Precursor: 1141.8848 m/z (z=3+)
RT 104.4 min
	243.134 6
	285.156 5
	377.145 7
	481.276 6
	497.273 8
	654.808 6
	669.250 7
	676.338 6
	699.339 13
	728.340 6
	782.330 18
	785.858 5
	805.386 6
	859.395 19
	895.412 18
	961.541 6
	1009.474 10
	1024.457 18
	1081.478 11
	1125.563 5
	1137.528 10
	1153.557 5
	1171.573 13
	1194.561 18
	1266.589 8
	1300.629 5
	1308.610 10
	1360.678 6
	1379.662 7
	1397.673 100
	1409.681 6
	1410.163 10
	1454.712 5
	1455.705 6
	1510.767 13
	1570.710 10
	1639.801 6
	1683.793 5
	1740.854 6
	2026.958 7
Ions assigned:
243.134  y2-H2O
285.156  int. GLN
377.145  int. NFN[Deamidated]
654.808  b12^2
669.250  b6
676.338  int. PEAQIH
699.339  y12^2
728.340  b13^2
782.330  b7
785.858  b14^2
859.395  y7
895.412  b8
1024.457  b9
1081.478  b10
1153.557  y10-H2O
1171.573  y10
1194.561  b11
1300.629  y11
1308.610  b12
1379.662  y12-H2O
1397.673  y12
1510.767  y13
1570.710  b14
1639.801  y14
1683.793  b15
1740.854  y15
2026.958  b18
Ranking:
1. ADTHDEILEGLNFN[Deamidated]LTEIPEAQIHEGFQEL, probability 0.98
Error: +5.0 ppm
Cleavages seen: 16 of 29
Protein match: Alpha-1-antitrypsin (SERPINA1, P01009)
Protein positions: 94-123
Neutral mass: 3422.633 Da
Order not fixed by the main ion series: A1-E6, A21-I23, H24-L30

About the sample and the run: Organism of origin: Homo sapiens. Sample details: material: lung tissue; clinical group: adjacent non-malignant lung tissue; method: nanoLC-MS/MS, Q Exactive Plus, data-dependent, label-free. Fragmentation was carried out by HCD.